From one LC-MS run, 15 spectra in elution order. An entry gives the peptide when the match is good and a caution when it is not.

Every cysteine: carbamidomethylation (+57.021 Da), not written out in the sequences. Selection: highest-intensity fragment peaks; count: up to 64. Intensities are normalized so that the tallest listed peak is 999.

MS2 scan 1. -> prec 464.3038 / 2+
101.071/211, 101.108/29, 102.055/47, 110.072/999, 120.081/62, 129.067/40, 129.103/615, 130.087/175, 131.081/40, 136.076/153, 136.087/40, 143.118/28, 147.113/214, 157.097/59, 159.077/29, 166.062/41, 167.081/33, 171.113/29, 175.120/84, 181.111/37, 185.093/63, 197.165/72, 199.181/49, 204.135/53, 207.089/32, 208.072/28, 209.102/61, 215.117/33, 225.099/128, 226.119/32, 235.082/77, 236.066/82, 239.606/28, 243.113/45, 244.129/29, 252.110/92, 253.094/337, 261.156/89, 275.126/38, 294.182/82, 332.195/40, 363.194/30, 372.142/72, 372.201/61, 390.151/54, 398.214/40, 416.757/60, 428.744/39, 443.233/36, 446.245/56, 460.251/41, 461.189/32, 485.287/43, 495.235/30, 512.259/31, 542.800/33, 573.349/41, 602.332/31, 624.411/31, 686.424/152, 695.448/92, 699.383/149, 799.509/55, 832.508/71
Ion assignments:
m/z 101.071: immonium Q
m/z 101.108: a1
m/z 129.103: y1-H2O
m/z 130.087: y1-NH3
m/z 147.113: y1
m/z 204.135: y2
m/z 332.195: y3
m/z 460.251: y4
m/z 686.424: y6
m/z 799.509: y7
What it could be: {"KILIQQGK": "90%"}
Protein: Uncharacterized protein (101744752, A0A8R1WGY3) | Position in protein: 389-396 | Taxon: Bombyx mori | Neutral mass: 926.593 Da

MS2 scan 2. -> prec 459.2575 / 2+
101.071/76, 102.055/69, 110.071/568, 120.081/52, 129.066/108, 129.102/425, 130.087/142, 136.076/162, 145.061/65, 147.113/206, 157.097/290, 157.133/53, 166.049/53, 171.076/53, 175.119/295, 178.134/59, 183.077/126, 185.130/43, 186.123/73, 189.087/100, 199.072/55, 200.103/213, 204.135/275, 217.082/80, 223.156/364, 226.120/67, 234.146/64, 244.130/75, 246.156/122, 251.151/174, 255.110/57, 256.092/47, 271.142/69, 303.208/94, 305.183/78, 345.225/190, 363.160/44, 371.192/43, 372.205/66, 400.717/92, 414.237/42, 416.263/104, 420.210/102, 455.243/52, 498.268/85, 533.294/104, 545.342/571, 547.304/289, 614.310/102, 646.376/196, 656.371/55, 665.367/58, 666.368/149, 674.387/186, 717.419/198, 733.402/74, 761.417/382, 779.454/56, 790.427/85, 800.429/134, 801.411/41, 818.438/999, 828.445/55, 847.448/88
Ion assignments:
m/z 102.055: immonium E
m/z 129.102: a2
m/z 145.061: int GS
m/z 157.097: b2
m/z 175.119: y1
m/z 189.087: int SE-CO
m/z 199.072: int SE-H2O
m/z 217.082: int SE
m/z 226.120: b3-H2O
m/z 244.130: b3
m/z 246.156: y2
m/z 345.225: y3
m/z 372.205: y7-H2O++
m/z 400.717: y8-H2O++
m/z 545.342: y5
m/z 656.371: y6-H2O
m/z 674.387: y6
m/z 761.417: y7
m/z 800.429: y8-H2O
m/z 801.411: y8-NH3
m/z 818.438: y8
What it could be: {"VGSESIVAR": "98%"}
Protein: mannose-6-phosphate isomerase (101739279, A0A8R2AK72) | Position in protein: 15-23 | Taxon: Bombyx mori | Neutral mass: 916.500 Da
Probable second peptide in the scan: AGGSVMIQR/2 at m/z 459.75, with b2 129.066, y3 416.263, y4 547.304, y5 646.376, y6 733.402, y7 790.427, y8 847.448

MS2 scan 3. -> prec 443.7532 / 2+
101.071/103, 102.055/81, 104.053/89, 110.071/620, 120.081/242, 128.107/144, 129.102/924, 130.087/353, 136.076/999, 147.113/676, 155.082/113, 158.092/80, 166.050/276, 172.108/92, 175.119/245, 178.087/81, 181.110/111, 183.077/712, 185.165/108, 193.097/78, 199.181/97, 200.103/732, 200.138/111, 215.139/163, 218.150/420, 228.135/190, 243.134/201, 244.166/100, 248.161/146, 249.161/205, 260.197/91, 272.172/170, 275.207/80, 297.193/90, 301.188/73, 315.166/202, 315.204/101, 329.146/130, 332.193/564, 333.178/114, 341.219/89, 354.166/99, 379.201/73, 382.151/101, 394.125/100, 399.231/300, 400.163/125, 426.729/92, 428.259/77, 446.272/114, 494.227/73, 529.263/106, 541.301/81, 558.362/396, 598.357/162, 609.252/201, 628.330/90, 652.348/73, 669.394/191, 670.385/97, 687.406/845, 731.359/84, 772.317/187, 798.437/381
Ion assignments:
m/z 101.071: immonium Q
m/z 102.055: immonium E
m/z 129.102: y1-H2O
m/z 130.087: y1-NH3
m/z 147.113: y1
m/z 172.108: a2
m/z 183.077: b2-NH3
m/z 200.103: b2
m/z 200.138: y2-H2O
m/z 215.139: int EL-CO
m/z 218.150: y2
m/z 228.135: int LN
m/z 243.134: int EL
m/z 315.166: y3-NH3
m/z 329.146: b3
m/z 332.193: y3
m/z 341.219: int LLN
m/z 399.231: y7-H2O++
m/z 558.362: y5
m/z 669.394: y6-H2O
m/z 670.385: y6-NH3
m/z 687.406: y6
m/z 798.437: y7-NH3
What it could be: {"AQELLNAK": "85%", "other": "15%"}
Protein: Gelsolin-like domain-containing protein (A0A8R2HNI6) | Position in protein: 356-363 | Taxon: Bombyx mori | Neutral mass: 885.492 Da

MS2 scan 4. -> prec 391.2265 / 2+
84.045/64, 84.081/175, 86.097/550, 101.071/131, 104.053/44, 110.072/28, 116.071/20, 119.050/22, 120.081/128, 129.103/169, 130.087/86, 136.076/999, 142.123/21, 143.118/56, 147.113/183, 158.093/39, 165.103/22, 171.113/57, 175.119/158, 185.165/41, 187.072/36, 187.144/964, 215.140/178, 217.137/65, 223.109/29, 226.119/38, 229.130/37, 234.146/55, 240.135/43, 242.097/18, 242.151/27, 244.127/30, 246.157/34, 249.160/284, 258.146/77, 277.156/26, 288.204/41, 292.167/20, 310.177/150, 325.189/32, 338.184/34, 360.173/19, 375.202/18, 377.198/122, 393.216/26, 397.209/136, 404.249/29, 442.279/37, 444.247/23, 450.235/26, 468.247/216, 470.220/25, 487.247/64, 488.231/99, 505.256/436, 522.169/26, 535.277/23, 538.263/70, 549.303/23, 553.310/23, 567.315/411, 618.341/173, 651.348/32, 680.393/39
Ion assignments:
m/z 84.081: immonium K-NH3
m/z 86.097: immonium L/I
m/z 129.103: y1-H2O
m/z 130.087: y1-NH3
m/z 136.076: immonium Y
m/z 143.118: int VA-CO
m/z 147.113: y1
m/z 171.113: int VA
m/z 187.144: a2
m/z 215.140: b2
m/z 240.135: int VAS-H2O
m/z 258.146: int VAS
m/z 292.167: y2-H2O
m/z 310.177: y2
m/z 397.209: y3
m/z 450.235: y4-H2O
m/z 468.247: y4
m/z 549.303: y5-H2O
m/z 567.315: y5
What it could be: {"TLVASYK": "98%"}
Protein: Adenylosuccinate synthetase (A0A8R2R9Y5) | Position in protein: 193-199 | Taxon: Bombyx mori | Neutral mass: 780.438 Da

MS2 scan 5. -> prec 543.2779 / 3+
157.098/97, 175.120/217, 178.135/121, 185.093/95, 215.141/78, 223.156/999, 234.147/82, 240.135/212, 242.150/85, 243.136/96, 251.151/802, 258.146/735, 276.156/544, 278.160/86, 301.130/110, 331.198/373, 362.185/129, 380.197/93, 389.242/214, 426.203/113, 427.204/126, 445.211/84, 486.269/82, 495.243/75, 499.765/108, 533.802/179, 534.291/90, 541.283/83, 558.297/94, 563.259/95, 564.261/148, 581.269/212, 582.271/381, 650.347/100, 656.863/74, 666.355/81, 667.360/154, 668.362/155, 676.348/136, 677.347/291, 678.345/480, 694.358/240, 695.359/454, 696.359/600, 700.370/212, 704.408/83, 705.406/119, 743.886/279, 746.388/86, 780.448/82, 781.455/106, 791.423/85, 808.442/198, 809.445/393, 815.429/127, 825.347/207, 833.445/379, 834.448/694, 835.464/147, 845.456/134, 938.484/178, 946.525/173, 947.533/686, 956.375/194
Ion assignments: none made
What it could be: unidentified
Neutral mass: 1626.812 Da

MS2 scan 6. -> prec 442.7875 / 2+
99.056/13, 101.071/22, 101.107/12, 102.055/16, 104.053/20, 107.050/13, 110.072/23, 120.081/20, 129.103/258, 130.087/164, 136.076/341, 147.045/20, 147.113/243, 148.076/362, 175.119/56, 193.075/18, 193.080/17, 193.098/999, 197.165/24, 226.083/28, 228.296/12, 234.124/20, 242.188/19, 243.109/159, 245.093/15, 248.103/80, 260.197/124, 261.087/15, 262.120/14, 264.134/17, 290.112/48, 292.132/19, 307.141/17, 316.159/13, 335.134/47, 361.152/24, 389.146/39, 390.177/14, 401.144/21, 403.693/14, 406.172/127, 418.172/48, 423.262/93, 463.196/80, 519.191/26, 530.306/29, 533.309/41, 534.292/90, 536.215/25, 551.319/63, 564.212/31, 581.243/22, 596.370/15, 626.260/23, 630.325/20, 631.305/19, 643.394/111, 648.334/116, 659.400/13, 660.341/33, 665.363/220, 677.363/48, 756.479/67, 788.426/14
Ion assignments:
m/z 101.071: immonium Q
m/z 101.107: a1
m/z 175.119: y1
m/z 242.188: b2
m/z 530.306: y4
m/z 643.394: y5
m/z 756.479: y6
What it could be: {"KLINLQR": "65%", "other": "35%"}
Neutral mass: 883.560 Da

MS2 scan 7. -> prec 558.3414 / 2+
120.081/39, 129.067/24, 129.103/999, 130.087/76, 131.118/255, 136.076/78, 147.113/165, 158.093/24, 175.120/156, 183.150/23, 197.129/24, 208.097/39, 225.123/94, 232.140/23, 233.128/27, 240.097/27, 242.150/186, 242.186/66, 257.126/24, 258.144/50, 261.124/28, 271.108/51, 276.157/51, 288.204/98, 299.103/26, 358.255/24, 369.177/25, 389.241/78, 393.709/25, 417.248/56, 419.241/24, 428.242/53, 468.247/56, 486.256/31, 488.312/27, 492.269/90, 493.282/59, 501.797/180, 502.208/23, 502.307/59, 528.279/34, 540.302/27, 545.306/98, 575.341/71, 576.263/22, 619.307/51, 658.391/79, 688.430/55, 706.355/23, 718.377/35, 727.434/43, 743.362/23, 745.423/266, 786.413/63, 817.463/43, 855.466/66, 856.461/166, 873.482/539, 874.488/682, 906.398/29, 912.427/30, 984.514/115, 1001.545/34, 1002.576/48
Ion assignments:
m/z 129.103: y1-H2O
m/z 130.087: y1-NH3
m/z 147.113: y1
m/z 242.186: b2
m/z 258.144: y2-H2O
m/z 276.157: y2
m/z 389.241: y3
m/z 488.312: y4
m/z 493.282: y9-NH3++
m/z 501.797: y9++
m/z 575.341: y5
m/z 688.430: y6
m/z 727.434: b7
m/z 817.463: y7
m/z 874.488: y8
m/z 1002.576: y9
What it could be: {"LKGEISVLEK": "90%"}
Neutral mass: 1114.668 Da
Probable second peptide in the scan: LQQSLQELR/2 at m/z 557.82, with y1 175.120, b2 242.150, y2 288.204, y3 417.248, y4 545.306, y5 658.391, y6 745.423, y7 873.482, y8 1001.545

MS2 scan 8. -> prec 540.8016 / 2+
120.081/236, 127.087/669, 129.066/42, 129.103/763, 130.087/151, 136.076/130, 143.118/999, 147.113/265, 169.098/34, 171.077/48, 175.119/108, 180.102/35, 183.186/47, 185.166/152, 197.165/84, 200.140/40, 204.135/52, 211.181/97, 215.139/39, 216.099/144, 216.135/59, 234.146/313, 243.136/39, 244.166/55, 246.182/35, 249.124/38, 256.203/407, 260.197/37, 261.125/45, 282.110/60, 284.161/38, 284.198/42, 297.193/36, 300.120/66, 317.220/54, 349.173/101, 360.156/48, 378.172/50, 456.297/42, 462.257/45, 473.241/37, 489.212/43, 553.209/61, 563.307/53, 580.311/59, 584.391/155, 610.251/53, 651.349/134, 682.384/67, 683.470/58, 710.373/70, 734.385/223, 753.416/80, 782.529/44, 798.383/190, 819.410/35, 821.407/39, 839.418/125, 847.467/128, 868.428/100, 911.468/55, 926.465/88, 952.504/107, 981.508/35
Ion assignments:
m/z 129.103: y1-H2O
m/z 130.087: y1-NH3
m/z 136.076: immonium Y
m/z 147.113: y1
m/z 216.135: y2-H2O
m/z 234.146: y2
m/z 349.173: y3
m/z 360.156: b3-H2O
m/z 378.172: b3
m/z 473.241: b4-H2O
m/z 847.467: b7
m/z 981.508: y8
What it could be: {"VDYIIKDSK": "75%", "other": "25%"}
Neutral mass: 1079.589 Da

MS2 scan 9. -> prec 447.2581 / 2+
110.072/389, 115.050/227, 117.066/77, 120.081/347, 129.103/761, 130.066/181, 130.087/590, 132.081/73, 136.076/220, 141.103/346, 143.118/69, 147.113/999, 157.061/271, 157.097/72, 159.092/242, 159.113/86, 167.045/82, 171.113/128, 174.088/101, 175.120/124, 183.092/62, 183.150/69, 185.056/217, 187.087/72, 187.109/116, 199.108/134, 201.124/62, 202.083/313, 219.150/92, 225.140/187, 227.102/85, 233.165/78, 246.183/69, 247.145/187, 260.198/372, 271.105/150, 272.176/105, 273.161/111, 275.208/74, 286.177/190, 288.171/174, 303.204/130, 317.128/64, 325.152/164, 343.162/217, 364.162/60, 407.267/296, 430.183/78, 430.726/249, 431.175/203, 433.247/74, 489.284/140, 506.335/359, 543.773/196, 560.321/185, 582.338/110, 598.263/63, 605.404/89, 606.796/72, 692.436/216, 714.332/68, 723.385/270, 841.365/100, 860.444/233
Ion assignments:
m/z 120.081: immonium F
m/z 129.103: y1-H2O
m/z 130.087: y1-NH3
m/z 147.113: y1
m/z 174.088: a2
m/z 185.056: b2-NH3
m/z 202.083: b2
m/z 260.198: y2
m/z 271.105: b3-H2O
m/z 286.177: int SVV
m/z 303.204: y5++
m/z 407.267: y3
m/z 433.247: int SVVF
m/z 506.335: y4
m/z 605.404: y5
m/z 692.436: y6
What it could be: {"SNSVVFLK": "98%"}
Neutral mass: 892.502 Da

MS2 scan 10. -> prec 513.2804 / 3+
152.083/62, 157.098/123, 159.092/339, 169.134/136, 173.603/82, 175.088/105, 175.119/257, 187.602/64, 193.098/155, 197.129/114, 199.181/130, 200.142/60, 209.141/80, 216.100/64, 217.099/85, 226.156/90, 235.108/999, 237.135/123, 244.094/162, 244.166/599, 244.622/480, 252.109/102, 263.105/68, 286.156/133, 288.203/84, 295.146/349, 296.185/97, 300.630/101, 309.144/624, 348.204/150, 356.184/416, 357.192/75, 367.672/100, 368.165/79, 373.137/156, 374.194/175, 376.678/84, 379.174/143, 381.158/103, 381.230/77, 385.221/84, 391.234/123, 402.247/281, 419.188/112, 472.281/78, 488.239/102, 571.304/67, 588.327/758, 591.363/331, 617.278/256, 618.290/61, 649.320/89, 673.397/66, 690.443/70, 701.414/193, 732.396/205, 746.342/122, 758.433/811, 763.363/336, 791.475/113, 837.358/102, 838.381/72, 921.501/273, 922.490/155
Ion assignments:
m/z 157.098: b2
m/z 226.156: y2-H2O
m/z 244.166: y2
m/z 296.185: y5++
m/z 381.230: y3
m/z 588.327: y11-H2O++
m/z 591.363: y5
m/z 732.396: y14-NH3++
m/z 791.475: y7
What it could be: {"GVTSDSSLTVPLHPK": "85%", "other": "15%"}
Neutral mass: 1536.819 Da
Probable second peptide in the scan: HVHNEYGLWNLR/3 at m/z 513.26, with y1 175.119, b2 237.135, y2 288.203, b3 374.194, y3 402.247, b4 488.239, b5 617.278, y5 701.414, y6 758.433, y7 921.501

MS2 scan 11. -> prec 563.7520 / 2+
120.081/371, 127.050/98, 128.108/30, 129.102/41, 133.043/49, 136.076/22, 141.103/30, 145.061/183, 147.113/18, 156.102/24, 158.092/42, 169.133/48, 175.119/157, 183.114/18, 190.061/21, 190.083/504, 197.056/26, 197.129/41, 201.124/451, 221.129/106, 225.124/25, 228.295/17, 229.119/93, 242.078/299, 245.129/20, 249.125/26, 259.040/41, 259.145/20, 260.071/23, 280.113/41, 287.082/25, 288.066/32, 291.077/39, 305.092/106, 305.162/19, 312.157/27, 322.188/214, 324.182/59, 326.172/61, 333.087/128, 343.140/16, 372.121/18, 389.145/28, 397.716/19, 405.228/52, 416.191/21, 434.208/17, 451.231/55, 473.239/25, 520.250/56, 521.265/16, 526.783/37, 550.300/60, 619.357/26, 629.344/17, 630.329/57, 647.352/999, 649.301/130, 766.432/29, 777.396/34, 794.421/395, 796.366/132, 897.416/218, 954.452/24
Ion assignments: none made
What it could be: unidentified
Neutral mass: 1125.489 Da

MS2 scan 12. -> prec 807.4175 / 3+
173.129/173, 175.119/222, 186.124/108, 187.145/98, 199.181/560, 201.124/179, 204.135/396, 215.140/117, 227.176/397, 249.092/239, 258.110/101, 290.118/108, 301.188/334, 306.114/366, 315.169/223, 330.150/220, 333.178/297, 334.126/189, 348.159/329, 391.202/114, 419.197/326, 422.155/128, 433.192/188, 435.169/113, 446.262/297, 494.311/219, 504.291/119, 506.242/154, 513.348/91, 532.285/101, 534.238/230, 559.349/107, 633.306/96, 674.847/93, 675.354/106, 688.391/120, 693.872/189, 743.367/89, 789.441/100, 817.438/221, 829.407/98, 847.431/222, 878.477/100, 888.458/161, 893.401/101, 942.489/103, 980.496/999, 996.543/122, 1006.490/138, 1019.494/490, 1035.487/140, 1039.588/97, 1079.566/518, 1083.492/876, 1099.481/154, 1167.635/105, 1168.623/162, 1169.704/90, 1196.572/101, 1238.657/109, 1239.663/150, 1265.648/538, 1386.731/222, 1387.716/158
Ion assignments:
m/z 186.124: y2-H2O
m/z 204.135: y2
m/z 258.110: b3
m/z 301.188: y3
m/z 829.407: y8-H2O
m/z 847.431: y8
m/z 942.489: y9-H2O
What it could be: {"AADTAGQLFVFHTTLPTYNAPGK": "30%", "other": "70%"}
Neutral mass: 2419.231 Da
Probable second peptide in the scan: TGM[Oxidation]LLPTLDMTMM[Oxidation]K/2 at m/z 807.89, with b3 306.114, b4 419.197, y9 1083.492, y10 1196.572

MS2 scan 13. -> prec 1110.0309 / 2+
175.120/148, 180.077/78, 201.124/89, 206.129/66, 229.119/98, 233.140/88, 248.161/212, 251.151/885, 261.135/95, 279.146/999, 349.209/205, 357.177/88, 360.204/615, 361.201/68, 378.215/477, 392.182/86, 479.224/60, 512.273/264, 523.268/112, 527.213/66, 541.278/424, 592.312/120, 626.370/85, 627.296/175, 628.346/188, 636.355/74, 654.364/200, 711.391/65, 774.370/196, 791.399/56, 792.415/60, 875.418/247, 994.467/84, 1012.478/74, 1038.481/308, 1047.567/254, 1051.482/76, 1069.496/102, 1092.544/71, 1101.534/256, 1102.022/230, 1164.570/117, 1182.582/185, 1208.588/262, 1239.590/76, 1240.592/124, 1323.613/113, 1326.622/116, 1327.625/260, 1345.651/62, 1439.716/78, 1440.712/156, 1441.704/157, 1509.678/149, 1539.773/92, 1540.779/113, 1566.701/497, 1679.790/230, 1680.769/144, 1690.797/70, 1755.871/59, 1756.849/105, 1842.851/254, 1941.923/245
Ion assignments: none made
What it could be: unassigned
Neutral mass: 2218.047 Da

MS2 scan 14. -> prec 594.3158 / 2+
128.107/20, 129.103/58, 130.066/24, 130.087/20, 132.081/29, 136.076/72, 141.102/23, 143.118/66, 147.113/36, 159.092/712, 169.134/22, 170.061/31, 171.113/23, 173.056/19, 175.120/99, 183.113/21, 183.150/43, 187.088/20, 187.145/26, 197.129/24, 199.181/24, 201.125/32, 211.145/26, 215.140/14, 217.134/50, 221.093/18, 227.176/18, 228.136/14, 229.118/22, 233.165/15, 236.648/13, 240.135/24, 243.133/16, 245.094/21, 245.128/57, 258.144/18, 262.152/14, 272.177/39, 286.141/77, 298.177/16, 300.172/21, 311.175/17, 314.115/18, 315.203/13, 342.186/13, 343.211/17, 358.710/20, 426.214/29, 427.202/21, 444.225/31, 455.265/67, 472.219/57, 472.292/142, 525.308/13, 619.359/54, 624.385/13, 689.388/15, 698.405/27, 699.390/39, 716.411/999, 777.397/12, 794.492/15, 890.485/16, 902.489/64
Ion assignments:
m/z 159.092: immonium W
m/z 173.056: b2
m/z 175.120: y1
m/z 183.113: int IS-H2O
m/z 183.150: int PI-CO
m/z 201.125: int IS
m/z 211.145: int PI
m/z 229.118: int DL
m/z 245.128: y2-NH3
m/z 258.144: a3
m/z 262.152: y2
m/z 272.177: int LW-CO
m/z 286.141: b3
m/z 298.177: int PIS
m/z 300.172: int LW
m/z 358.710: y6++
m/z 444.225: a4
m/z 455.265: y4-NH3
m/z 472.219: b4
m/z 472.292: y4
m/z 619.359: y5
m/z 698.405: y6-H2O
m/z 699.390: y6-NH3
m/z 716.411: y6
m/z 902.489: y7
What it could be: {"GDLWPFPISR": "98%"}
Neutral mass: 1186.617 Da

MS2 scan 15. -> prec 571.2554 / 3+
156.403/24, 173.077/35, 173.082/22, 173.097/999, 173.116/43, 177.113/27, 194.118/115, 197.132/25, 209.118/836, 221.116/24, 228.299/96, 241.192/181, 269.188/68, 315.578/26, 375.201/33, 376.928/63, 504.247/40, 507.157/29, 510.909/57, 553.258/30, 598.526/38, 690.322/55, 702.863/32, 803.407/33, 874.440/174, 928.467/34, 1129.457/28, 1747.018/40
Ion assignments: none made
What it could be: none found
Neutral mass: 1710.744 Da

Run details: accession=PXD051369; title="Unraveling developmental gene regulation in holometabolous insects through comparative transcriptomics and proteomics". The sample is from Bombyx mori. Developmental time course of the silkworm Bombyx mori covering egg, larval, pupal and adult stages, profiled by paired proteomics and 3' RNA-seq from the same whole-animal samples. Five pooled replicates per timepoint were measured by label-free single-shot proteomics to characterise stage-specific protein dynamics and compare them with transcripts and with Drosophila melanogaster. The sample: material: whole animal; time: pupa, day 3 post-pupation; stage: pupa. Digested with trypsin. The instrument was Orbitrap Exploris 480, and the fragmentation method was HCD.